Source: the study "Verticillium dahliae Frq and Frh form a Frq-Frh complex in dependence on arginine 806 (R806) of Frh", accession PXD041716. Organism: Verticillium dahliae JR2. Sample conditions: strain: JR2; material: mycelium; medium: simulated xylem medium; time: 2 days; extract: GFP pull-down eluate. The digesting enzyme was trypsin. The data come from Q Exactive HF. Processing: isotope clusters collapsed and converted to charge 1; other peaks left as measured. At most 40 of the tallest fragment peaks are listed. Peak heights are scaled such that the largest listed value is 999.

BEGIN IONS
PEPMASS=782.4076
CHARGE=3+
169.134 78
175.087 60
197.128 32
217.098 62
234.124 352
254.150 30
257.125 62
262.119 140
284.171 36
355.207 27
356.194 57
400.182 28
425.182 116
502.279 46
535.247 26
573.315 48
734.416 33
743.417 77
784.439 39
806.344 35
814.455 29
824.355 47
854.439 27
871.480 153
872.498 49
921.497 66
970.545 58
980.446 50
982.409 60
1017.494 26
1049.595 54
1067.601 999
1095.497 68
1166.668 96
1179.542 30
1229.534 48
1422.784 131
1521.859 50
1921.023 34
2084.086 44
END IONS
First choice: NFYGGN(+0.98)GIVGAQVPVGAGLAFAHK
Confidence: 90%
Other possibilities: none close
Elemental formula: C108H161N29O30
Theoretical neutral mass: 2344.1964 Da
Share of listed intensity explained: 82%
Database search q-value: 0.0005
Protein: Pyruvate dehydrogenase E1 component subunit alpha (BJF96_g4570, A0A2J8CZL4)
Residues: 176-199
Protein's organism: Verticillium dahliae
Residues whose order the peaks leave open: N1-F2, G4-I8, A11-Q12, G18-L19, H23-K24
Assigned peaks:
- int VP-CO, 169.134
- int VP, 197.128
- a2, 234.124
- int PVG, 254.150
- int GAQ, 257.125
- b2, 262.119
- y2, 284.171
- y3, 355.207
- int VGAQ, 356.194
- b3, 425.182
- y4, 502.279
- y5, 573.315
- y7, 743.417
- b8-H2O, 806.344
- y8, 814.455
- b8, 824.355
- y9, 871.480
- y10, 970.545
- b10, 980.446
- y11, 1067.601
- y12, 1166.668
- b12, 1179.542
- y15, 1422.784
- y16, 1521.859
- y21, 1921.023
- y22, 2084.086